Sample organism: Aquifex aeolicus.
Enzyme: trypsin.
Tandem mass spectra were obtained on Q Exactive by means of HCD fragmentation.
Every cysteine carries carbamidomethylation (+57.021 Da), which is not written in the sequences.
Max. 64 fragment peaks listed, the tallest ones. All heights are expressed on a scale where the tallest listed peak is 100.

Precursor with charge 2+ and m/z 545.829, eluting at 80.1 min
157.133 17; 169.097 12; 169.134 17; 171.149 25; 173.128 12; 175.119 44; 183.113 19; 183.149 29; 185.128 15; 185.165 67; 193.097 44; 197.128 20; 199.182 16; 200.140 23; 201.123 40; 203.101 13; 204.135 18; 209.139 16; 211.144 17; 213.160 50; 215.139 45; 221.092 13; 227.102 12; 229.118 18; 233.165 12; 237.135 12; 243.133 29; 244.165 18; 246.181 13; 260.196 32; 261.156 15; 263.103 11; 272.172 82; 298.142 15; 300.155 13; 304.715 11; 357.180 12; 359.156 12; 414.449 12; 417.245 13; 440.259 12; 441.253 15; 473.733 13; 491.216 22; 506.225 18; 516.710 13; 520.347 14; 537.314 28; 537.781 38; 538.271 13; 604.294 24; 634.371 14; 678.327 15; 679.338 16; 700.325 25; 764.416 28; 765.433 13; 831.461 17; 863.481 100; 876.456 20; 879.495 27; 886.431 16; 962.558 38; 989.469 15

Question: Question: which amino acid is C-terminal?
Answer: Lysine, i.e. K.

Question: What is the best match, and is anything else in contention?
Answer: KVVEDFILK (near certain, 98%)

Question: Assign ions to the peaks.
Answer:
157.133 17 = ?; 169.097 12 = ?; 169.134 17 = ?; 171.149 25 = ?; 173.128 12 = ?; 175.119 44 = ?; 183.113 19 = ?; 183.149 29 = ?; 185.128 15 = ?; 185.165 67 = ?; 193.097 44 = ?; 197.128 20 = ?; 199.182 16 = ?; 200.140 23 = ?; 201.123 40 = ?; 203.101 13 = ?; 204.135 18 = ?; 209.139 16 = ?; 211.144 17 = b2-NH3; 213.160 50 = ?; 215.139 45 = ?; 221.092 13 = ?; 227.102 12 = ?; 229.118 18 = ?; 233.165 12 = ?; 237.135 12 = ?; 243.133 29 = ?; 244.165 18 = ?; 246.181 13 = ?; 260.196 32 = y2; 261.156 15 = ?; 263.103 11 = ?; 272.172 82 = ?; 298.142 15 = ?; 300.155 13 = ?; 304.715 11 = ?; 357.180 12 = ?; 359.156 12 = ?; 414.449 12 = ?; 417.245 13 = ?; 440.259 12 = ?; 441.253 15 = ?; 473.733 13 = ?; 491.216 22 = ?; 506.225 18 = ?; 516.710 13 = ?; 520.347 14 = y4; 537.314 28 = p-NH3++; 537.781 38 = ?; 538.271 13 = ?; 604.294 24 = ?; 634.371 14 = ?; 678.327 15 = ?; 679.338 16 = ?; 700.325 25 = ?; 764.416 28 = y6; 765.433 13 = ?; 831.461 17 = b7; 863.481 100 = y7; 876.456 20 = ?; 879.495 27 = ?; 886.431 16 = ?; 962.558 38 = y8; 989.469 15 = ?

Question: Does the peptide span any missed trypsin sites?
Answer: 1; cleavage was missed after K1.

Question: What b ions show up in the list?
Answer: b7.

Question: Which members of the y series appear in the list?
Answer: y2, y4, y6, y7 and y8.